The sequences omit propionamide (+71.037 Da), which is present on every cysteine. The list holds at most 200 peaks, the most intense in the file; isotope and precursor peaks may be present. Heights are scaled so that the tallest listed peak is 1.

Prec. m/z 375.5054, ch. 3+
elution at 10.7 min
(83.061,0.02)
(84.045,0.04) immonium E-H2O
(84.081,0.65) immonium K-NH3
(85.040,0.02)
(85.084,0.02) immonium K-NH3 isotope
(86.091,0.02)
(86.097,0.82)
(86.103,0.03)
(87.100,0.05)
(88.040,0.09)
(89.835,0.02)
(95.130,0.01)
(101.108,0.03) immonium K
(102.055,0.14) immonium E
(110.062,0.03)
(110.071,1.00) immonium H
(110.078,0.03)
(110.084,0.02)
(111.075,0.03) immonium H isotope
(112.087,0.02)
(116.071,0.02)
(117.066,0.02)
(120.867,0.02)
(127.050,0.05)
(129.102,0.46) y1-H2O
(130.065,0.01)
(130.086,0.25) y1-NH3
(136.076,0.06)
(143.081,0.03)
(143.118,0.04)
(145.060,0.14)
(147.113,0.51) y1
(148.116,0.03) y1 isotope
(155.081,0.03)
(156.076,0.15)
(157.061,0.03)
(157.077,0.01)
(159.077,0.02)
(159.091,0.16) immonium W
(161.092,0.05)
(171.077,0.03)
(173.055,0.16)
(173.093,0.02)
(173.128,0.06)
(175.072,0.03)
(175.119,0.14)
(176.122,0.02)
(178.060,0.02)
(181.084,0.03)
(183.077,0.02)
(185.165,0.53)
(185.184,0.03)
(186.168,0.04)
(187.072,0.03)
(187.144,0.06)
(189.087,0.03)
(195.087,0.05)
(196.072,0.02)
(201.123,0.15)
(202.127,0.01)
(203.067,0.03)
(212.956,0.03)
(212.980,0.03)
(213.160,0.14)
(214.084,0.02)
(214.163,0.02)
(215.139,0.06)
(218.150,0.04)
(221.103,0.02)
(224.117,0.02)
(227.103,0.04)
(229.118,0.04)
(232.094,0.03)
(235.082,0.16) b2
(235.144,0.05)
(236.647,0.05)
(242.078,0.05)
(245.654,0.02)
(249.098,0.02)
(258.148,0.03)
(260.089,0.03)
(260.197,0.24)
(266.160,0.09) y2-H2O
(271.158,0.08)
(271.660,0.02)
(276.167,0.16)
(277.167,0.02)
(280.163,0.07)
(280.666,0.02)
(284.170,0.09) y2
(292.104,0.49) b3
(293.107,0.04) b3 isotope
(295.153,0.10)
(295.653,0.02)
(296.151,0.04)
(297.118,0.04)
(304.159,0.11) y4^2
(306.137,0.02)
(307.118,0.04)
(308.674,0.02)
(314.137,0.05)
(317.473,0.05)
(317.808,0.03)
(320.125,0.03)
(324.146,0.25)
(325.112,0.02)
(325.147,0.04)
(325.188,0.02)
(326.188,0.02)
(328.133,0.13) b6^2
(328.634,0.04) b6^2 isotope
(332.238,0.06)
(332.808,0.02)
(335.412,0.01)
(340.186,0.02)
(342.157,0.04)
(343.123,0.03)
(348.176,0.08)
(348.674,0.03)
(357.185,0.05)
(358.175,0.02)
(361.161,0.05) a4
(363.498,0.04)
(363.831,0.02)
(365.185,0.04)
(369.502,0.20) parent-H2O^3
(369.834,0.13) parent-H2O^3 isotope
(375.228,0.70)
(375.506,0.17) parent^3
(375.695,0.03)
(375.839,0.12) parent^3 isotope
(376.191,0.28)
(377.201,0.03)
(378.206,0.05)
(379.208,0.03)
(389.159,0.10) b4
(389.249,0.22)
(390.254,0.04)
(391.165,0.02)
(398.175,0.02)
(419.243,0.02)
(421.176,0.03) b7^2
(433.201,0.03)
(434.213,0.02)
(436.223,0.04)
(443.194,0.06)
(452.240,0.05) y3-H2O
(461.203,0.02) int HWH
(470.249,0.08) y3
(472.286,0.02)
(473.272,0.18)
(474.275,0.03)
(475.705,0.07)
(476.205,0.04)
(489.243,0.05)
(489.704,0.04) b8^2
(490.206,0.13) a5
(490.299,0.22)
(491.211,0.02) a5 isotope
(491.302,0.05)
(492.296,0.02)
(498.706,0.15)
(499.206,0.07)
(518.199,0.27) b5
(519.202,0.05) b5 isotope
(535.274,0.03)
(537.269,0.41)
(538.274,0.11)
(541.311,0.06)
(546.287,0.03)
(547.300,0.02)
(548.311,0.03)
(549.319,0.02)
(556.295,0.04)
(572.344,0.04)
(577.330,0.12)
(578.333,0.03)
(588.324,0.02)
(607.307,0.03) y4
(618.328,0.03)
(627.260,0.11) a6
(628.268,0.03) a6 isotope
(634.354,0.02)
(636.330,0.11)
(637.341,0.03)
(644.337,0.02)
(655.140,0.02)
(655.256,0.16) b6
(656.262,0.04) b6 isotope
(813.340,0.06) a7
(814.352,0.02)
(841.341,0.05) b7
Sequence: HN(-17.03)GPEHWHK (prob. 75%)
Observed mass: 1123.494 Da

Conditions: The sample originates from Bos taurus. The sample was digested using trypsin. Analysis was carried out on Q Exactive HF.